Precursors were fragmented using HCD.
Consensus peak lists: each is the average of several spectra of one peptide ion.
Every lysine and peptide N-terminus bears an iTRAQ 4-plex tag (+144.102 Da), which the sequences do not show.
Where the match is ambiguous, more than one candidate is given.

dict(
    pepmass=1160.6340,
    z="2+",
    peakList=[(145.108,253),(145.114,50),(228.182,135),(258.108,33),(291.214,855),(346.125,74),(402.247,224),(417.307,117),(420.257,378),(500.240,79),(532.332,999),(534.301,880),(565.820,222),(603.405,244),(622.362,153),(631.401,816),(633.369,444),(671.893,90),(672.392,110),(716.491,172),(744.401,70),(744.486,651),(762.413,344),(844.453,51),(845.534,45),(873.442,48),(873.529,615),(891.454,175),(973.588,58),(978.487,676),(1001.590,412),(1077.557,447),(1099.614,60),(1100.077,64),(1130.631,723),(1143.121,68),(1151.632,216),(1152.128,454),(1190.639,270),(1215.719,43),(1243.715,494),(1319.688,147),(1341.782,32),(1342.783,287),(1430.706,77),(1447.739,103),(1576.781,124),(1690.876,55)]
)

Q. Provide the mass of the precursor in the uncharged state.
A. Multiplying (m/z − 1.00728) by 2 gives a neutral mass of 2319.253 Da.

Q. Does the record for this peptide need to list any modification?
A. No reportable modification.

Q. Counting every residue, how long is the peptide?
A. Length: 16 residues.

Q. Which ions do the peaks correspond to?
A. {"145.108": "tag ion", "258.108": "internal-EQ", "291.214": "y_1", "346.125": "internal-SEE", "402.247": "y_2-H2O", "417.307": "b_1", "420.257": "y_2", "500.240": "internal-IEQE", "532.332": "b_2", "534.301": "y_3", "603.405": "a_3", "622.362": "b_8 2+", "631.401": "b_3", "633.369": "y_4", "671.893": "b_9 2+", "672.392": "b_9 2+ M+1", "716.491": "a_4", "744.401": "y_5-H2O", "744.486": "b_4", "762.413": "y_5", "844.453": "b_12 2+", "845.534": "a_5", "873.442": "y_6-H2O", "873.529": "b_5", "891.454": "y_6", "973.588": "a_6", "978.487": "y_7", "1001.590": "b_6", "1077.557": "y_8", "1130.631": "b_7", "1151.632": "precursor-H2O 2+", "1152.128": "precursor-NH3 2+", "1190.639": "y_9", "1215.719": "a_8", "1243.715": "b_8", "1319.688": "y_10", "1342.783": "b_9", "1430.706": "y_11-NH3", "1447.739": "y_11", "1576.781": "y_12"}

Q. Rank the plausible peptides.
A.
1. KDVIEQEIVSEEVNEK (prob. 0.99)

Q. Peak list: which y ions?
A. y1, y2, y3, y4, y5, y6, y7, y8, y9, y10, y11 and y12.